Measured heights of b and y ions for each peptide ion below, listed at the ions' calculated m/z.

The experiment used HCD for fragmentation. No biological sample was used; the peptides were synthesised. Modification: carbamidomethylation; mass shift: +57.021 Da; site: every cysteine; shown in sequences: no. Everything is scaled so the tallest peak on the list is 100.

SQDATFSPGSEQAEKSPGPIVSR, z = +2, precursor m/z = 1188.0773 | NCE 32
175.119 9 y1
216.098 16 b2
262.151 16 y2
331.125 25 b3
361.219 11 y3
402.162 15 b4
503.210 12 b5
571.356 9 y5
628.378 11 y6
650.278 6 b6
725.430 100 y7
737.310 11 b7
812.462 62 y8
819.926 71 y16++
863.442 32 y17++
936.976 22 y18++
940.557 32 y9
987.500 14 y19++
1023.019 20 y20++
1069.600 16 y10
1080.532 7 y21++
1140.637 17 y11
1235.517 3 b12
1268.696 17 y12
1397.738 12 y13
1541.792 7 y15
1638.845 100 y16
1650.724 6 b16
1725.877 25 y17
1872.945 10 y18
1973.993 5 y19

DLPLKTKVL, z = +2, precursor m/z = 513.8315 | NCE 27
132.102 3 y1
229.118 10 b2
231.170 5 y2
326.171 2 b3
399.776 100 y7++
448.284 8 b8++
456.318 8 y8++
460.313 2 y4
588.408 4 y5
701.492 2 y6
796.493 3 b7
798.545 16 y7

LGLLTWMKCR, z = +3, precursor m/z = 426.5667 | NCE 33
171.113 39 b2
175.119 22 y1
284.197 22 b3
297.646 2 y4++
335.150 17 y2
390.686 29 y5++
441.210 61 y6++
463.245 45 y3
497.752 39 y7++
554.294 10 y8++
582.804 43 y9++
594.285 97 y4
780.364 92 y5
881.412 100 y6
994.496 25 y7

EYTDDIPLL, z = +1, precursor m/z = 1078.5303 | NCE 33
245.186 32 y2
293.113 34 b2
342.239 100 y3
394.161 12 b3
455.323 6 y4
509.188 10 b4
624.215 40 b5
737.299 5 b6
834.352 5 b7